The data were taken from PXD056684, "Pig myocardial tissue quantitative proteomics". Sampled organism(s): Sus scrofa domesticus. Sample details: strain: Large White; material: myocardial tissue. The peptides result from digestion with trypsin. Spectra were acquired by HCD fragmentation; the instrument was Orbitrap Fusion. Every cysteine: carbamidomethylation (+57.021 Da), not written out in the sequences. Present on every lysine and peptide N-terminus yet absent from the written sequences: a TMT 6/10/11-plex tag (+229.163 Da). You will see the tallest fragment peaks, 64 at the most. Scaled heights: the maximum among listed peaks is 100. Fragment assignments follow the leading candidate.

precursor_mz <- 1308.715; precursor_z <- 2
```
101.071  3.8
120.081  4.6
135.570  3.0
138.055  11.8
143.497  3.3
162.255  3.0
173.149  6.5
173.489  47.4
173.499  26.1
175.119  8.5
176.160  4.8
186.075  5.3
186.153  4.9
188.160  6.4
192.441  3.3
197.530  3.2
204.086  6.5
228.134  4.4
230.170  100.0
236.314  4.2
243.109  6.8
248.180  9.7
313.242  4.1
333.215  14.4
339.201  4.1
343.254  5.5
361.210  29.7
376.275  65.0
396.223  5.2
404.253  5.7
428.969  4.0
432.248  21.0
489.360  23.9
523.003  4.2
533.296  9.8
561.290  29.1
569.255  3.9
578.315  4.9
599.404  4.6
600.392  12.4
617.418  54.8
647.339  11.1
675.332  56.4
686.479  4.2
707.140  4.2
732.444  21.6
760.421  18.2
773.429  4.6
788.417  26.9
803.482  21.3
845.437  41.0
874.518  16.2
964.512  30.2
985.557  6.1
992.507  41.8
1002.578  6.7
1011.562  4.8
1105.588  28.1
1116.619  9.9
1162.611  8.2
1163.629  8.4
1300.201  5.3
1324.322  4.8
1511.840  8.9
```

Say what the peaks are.
Imm-Q	101.071
Imm-F	120.081
int. NL	228.134
whole tag	230.170
int. QN	243.109
a1	333.215
int. PLQ	339.201
b1	361.210
y1	376.275
int. GPLQ	396.223
a2	404.253
b2	432.248
y2	489.360
a3	533.296
b3	561.290
y3-H2O	599.404
y3-NH3	600.392
y3	617.418
a4	647.339
b4	675.332
y4	732.444
a5	760.421
b5	788.417
y5	803.482
b6	845.437
y6	874.518
a7	964.512
y7-NH3	985.557
b7	992.507
y7	1002.578
b8	1105.588
y8	1116.619
b9	1162.611
precursor-NH3 2+	1300.201
y12	1511.840

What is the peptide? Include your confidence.
- MAENLGFLGPLQNQAADQIK, probability 0.99

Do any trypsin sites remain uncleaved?
It has none.

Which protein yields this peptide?
Succinate--CoA ligase [GDP-forming] subunit beta, mitochondrial (SUCLG2, P53590), residues 208 to 227 (other genes whose proteins hold it: 1).

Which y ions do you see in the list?
y1, y2, y3, y4, y5, y6, y7, y8 and y12.

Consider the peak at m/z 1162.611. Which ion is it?
Peak at m/z 1162.611, assigned b9: the first 9 residues (MAENLGFLG), charge 1+.